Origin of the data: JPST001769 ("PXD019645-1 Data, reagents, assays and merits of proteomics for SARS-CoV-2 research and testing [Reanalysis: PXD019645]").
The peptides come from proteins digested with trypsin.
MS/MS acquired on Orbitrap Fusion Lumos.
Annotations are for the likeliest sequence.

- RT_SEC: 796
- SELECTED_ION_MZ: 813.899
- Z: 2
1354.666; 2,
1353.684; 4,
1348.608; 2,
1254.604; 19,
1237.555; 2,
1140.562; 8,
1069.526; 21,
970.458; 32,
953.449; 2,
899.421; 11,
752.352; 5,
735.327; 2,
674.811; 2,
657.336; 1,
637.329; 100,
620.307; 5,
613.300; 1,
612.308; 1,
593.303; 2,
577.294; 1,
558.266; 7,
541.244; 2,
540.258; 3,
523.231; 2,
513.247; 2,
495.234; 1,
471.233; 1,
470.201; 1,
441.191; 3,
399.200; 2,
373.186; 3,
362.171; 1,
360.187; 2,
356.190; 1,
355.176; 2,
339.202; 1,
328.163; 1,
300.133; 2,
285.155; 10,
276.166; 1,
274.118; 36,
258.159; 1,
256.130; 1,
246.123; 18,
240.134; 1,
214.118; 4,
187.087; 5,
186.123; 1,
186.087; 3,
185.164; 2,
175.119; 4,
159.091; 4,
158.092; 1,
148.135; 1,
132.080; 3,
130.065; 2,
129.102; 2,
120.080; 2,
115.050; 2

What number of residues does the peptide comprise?
Residues: 14.

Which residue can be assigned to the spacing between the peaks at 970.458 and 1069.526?
A residue mass of 99.068, that of valine (V), matches the observed gap of 99.068.

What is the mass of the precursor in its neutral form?
That works out to 1625.783 Da: (m/z − 1.00728) × 2.

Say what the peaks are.
y1 +R at 175.119, y2 +T at 276.166, y5 +PYT at 637.329, y6 +D at 752.352, y7 +F at 899.421, y8 +A at 970.458, y9 +V at 1069.526, y10 +A at 1140.562, y11 +N at 1254.604, y12 +V at 1353.684, b2 +SW at 274.118, b3 +V at 373.186, b5 +NA at 558.266, b6 +V at 657.336, y1-NH3 at 158.092, y2-H2O at 258.159, y3-NH3 at 360.187, y5-NH3 at 620.307, y6-NH3 at 735.327, b3-H2O at 355.176, b4-NH3 at 470.201, b5-H2O at 540.258, b5-NH3 at 541.244, a2 at 246.123, NA internal at 186.087, VN-CO internal at 186.123, VN internal at 214.118, VNA internal at 285.155, NAVA internal at 356.190, PYT internal at 362.171, WVNA internal at 471.233, immonium F at 120.080, immonium W at 159.091

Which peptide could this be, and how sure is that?
#1 SWVNAVAFDPYTTR | 99%

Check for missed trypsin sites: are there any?
None.